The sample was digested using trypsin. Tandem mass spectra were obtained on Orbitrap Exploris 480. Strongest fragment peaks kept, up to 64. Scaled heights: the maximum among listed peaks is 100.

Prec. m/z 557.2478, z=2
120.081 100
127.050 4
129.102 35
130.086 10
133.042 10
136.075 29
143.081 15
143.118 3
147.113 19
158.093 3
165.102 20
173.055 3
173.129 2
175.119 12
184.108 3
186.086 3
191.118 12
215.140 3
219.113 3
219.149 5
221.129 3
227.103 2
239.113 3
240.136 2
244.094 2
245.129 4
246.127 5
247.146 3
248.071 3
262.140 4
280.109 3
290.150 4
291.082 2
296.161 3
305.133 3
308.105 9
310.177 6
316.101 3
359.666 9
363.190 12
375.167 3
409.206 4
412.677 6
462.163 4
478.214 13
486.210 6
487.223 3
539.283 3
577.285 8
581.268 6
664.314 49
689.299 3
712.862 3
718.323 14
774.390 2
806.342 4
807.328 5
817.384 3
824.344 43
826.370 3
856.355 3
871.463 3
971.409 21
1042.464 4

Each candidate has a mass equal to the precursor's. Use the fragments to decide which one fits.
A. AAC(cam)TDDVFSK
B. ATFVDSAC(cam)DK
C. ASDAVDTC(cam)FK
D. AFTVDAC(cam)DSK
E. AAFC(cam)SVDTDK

Option E. In terms of matched b and y ions, the counts are 5 for A, 3 for B, 3 for C, 3 for D and 12 for E.

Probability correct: 99%
Peak labels:
immonium F	120.081
y6	664.314
y7	824.344
y1-H2O	129.102
y8	971.409
y1	147.113
b2	143.081
y4	478.214
y3	363.190
AF-CO internal	191.118
immonium C(cam)	133.042
y1-NH3	130.086
FC(cam) internal	308.105
y5	577.285
y8^2	486.210
y7^2	412.677
b3	290.150
y2	262.140
y7-H2O	806.342
C(cam)SVD internal	462.163
C(cam)S internal	248.071
FC(cam)-CO internal	280.109
AF internal	219.113